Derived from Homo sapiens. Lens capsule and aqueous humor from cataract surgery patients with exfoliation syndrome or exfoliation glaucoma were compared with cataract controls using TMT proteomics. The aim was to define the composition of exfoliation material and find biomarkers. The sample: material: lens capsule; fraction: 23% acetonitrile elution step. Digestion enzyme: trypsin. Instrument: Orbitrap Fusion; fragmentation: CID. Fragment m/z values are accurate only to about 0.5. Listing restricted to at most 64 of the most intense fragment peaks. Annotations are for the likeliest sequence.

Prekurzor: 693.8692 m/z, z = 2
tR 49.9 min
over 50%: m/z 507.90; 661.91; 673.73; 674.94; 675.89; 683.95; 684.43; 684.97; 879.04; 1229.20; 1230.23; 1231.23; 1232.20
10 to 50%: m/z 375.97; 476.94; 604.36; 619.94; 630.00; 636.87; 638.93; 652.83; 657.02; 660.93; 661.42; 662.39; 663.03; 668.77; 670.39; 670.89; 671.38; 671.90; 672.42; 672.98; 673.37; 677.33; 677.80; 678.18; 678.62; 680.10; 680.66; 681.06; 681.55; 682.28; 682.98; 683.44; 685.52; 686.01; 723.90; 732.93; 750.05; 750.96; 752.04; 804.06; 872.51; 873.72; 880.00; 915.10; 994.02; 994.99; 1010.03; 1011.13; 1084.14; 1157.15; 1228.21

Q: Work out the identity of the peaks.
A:
375.97: y1+
476.94: y2+
507.90: b2+
619.94: b3-NH3+
636.87: b3+
684.43: precursor-H2O++
750.05: y4+
879.04: y5+
880.00: y5+ M+1
1011.13: b6+

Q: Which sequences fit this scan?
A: (+229.16)-YDESWTK(+229.16) (95%)

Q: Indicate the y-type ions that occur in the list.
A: y1, y2, y4 and y5.

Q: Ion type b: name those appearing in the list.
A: b2, b3 and b6.